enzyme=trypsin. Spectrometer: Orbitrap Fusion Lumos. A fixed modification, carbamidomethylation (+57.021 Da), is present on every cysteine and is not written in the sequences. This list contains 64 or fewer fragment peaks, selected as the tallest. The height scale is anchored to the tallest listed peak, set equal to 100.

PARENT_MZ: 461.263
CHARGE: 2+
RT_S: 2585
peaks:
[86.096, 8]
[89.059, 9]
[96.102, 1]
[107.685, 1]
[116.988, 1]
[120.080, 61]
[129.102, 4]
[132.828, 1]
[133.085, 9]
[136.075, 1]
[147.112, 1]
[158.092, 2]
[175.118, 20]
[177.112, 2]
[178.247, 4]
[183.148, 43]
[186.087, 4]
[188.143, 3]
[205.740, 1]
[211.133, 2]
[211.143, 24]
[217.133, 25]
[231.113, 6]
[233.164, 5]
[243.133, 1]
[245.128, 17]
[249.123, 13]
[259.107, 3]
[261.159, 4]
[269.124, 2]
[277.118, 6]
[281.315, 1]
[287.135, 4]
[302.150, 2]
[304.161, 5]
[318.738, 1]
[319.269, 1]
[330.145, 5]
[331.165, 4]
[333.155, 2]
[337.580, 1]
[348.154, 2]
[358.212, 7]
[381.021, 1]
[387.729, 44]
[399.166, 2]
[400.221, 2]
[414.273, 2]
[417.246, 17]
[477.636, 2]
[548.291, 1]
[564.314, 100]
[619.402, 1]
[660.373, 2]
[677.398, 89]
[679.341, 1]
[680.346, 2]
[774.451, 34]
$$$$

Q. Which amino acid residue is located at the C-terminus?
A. It is arginine (R).

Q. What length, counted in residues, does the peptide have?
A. Residues: 7.

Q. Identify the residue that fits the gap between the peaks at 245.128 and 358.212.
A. The peaks are 113.084 apart, matching leucine or isoleucine (L/I) with residue mass 113.084.

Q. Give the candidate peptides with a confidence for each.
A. FPLFLER
Assignment confidence: 0.99

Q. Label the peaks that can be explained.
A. imm. L/I (86.096) | imm. F (120.080) | y1-NH3 (158.092) | y1 (175.118) | int PL-CO (183.148) | int PL (211.143) | a2 (217.133) | int LF-CO (233.164) | int LE (243.133) | b2 (245.128) | int LF (261.159) | y2-NH3 (287.135) | y2 (304.161) | b3 (358.212) | y6^2 (387.729) | y3-NH3 (400.221) | y3 (417.246) | y4 (564.314) | y5-NH3 (660.373) | y5 (677.398) | y6 (774.451)